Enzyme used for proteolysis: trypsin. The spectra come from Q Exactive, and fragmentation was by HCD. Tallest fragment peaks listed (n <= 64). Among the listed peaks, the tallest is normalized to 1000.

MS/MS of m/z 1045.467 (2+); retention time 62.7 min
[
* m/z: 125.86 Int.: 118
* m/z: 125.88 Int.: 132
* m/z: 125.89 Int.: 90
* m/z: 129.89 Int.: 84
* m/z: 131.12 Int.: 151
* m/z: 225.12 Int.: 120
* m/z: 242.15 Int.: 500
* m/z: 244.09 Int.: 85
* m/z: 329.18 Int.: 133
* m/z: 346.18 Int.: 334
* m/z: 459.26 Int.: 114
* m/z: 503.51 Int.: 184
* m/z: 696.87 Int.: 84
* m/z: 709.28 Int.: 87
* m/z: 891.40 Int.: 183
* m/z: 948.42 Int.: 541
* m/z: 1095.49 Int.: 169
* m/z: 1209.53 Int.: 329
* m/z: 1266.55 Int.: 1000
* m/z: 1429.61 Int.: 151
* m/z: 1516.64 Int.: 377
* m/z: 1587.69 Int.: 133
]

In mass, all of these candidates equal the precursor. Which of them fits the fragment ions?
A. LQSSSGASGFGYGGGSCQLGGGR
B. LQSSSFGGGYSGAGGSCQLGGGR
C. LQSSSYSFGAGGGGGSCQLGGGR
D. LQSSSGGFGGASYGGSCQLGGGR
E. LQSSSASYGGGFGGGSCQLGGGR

Selected: E, LQSSSASYGGGFGGGSCQLGGGR.

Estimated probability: 99%
What each peak is: y15 = 1266.55, y11 = 948.42, b2 = 242.15, y17 = 1516.64, y4 = 346.18, y14 = 1209.53, y10 = 891.40, y12 = 1095.49, y16 = 1429.61, y18 = 1587.69, b3 = 329.18, b2-NH3 = 225.12, y5 = 459.26